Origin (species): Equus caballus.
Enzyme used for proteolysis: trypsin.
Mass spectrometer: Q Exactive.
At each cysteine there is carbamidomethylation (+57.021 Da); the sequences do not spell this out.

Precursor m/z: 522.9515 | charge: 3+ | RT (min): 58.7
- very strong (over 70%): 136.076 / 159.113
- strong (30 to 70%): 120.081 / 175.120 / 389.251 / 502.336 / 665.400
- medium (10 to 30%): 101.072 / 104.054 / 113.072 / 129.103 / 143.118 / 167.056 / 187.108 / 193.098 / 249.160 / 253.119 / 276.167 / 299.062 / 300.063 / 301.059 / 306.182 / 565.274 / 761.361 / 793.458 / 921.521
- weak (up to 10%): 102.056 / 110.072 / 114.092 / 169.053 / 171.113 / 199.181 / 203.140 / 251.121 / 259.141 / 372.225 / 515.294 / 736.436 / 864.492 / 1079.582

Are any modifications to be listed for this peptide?
No modification to report.

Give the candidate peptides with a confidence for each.
SVIGMGTGAGAYILTR
P(correct): 99%
Alternatives: none in contention

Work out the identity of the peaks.
175.12 → y1
276.17 → y2
389.25 → y3
502.34 → y4
665.40 → y5
736.44 → y6
793.46 → y7
864.49 → y8
921.52 → y9
1079.58 → y11
187.11 → b2
259.14 → y2-NH3
372.23 → y3-NH3
159.11 → a2
143.12 → int IG-CO
171.11 → int IG
104.05 → immonium M
136.08 → immonium Y

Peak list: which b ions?
b2.